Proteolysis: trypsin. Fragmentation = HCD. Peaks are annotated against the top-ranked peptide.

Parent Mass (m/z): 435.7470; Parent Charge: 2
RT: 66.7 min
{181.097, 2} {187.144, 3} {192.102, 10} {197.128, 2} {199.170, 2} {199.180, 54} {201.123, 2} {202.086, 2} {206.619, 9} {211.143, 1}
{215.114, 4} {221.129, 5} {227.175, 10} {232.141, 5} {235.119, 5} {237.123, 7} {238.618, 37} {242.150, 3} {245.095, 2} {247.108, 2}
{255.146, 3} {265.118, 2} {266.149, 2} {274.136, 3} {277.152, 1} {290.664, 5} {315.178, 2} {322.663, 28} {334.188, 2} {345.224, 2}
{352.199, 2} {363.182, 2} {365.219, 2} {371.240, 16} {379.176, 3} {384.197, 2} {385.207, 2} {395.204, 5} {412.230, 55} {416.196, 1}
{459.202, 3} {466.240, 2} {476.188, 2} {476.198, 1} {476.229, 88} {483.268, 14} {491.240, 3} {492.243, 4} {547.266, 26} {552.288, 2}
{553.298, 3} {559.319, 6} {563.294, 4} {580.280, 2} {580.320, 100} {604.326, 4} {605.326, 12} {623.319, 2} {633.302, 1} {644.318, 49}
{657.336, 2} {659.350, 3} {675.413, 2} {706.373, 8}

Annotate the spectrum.
* 232.141 = y2
* 379.176 = y3
* 476.229 = y4
* 238.618 = y4(2+)
* 547.266 = y5
* 274.136 = y5(2+)
* 644.318 = y6
* 322.663 = y6(2+)
* 227.175 = b2
* 215.114 = y2-NH3
* 315.178 = y3-CH4SO
* 412.230 = y4-CH4SO
* 459.202 = y4-NH3
* 206.619 = y4-CH4SO(2+)
* 483.268 = y5-CH4SO
* 580.320 = y6-CH4SO
* 290.664 = y6-CH4SO(2+)
* 199.180 = a2
* 211.143 = LP internal
* 245.095 = PM(ox) internal
* 266.149 = PAP internal

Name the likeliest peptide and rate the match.
LLPAPM(ox)GR (firm, 99%)

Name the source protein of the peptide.
Large ribosomal subunit protein uL22 (rplV, Q8KAH7), residues 88 to 95.